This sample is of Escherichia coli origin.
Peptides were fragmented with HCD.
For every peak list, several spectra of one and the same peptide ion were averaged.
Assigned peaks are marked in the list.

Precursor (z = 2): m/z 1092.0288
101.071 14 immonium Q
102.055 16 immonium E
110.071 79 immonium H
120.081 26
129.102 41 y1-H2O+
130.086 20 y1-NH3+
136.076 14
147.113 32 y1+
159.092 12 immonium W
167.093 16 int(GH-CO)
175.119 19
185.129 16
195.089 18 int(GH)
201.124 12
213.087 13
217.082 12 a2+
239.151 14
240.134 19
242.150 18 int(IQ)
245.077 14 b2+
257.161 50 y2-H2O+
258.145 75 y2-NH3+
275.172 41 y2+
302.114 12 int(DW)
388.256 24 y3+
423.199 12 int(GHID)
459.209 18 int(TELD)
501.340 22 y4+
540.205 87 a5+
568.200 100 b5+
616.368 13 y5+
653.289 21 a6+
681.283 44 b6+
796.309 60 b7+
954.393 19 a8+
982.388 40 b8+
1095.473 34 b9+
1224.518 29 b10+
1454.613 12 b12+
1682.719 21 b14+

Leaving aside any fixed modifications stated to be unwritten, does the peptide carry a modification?
None.

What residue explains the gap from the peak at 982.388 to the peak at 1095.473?
Delta = 113.085; match: leucine or isoleucine (L/I) (residue mass 113.084).

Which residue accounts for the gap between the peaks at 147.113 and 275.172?
The gap is 128.059, which matches glutamine (Q), residue mass 128.059.

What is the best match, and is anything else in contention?
DEEGHIDWLETELDLIQK (almost certain, 99%)

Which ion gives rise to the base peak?
m/z 568.200 is due to b5+, that is, the first 5 residues (DEEGH), charge 1+.

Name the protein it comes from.
Bacterioferritin (bfr, P0ABD3), residues 126 to 143.